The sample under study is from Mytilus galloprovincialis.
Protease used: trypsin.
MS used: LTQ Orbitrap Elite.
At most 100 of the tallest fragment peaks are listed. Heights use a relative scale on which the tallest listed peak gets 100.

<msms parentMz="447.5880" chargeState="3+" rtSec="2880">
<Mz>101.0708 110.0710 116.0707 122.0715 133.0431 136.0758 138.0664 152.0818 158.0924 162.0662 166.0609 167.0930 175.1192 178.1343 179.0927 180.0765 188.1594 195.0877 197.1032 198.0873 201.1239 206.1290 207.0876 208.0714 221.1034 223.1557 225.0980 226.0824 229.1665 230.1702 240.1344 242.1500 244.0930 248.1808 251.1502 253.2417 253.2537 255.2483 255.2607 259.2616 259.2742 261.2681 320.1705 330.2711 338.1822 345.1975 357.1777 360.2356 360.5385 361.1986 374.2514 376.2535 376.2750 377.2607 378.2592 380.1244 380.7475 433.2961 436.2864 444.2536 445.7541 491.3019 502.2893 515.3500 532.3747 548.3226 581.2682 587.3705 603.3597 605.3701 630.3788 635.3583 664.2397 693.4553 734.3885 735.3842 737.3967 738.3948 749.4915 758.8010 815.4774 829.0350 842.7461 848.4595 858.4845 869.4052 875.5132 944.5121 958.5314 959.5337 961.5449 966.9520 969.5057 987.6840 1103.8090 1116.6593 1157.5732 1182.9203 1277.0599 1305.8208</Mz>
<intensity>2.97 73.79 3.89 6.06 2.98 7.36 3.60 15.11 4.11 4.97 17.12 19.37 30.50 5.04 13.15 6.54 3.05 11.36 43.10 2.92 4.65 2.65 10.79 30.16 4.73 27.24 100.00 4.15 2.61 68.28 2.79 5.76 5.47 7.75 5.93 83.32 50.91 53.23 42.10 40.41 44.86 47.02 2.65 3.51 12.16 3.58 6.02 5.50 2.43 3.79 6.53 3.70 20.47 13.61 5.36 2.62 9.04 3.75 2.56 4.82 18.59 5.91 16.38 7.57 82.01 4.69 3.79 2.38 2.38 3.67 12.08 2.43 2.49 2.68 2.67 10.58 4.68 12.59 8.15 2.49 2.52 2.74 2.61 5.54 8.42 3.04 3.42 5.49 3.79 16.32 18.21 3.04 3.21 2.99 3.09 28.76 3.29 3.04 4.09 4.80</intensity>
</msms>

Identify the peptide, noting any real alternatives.
  SHIQDIDK[TMT6plex]R 99%

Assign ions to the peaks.
y1: 175.12
y2: 532.37
y4++: 380.75
y5: 875.51
y6++: 502.29
y7: 1116.66
b2: 225.10
b3: 338.18
b5: 581.27
y1-NH3: 158.09
y2-NH3: 515.35
y3-NH3: 630.38
y5-NH3: 858.48
b2-H2O: 207.09
b3-H2O: 320.17
a2: 197.10
internal IQD: 357.18
imm Q: 101.07
imm H: 110.07
whole tag: 230.17

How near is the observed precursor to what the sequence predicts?
Against the calculated m/z of 447.5876, the error is +0.8 ppm.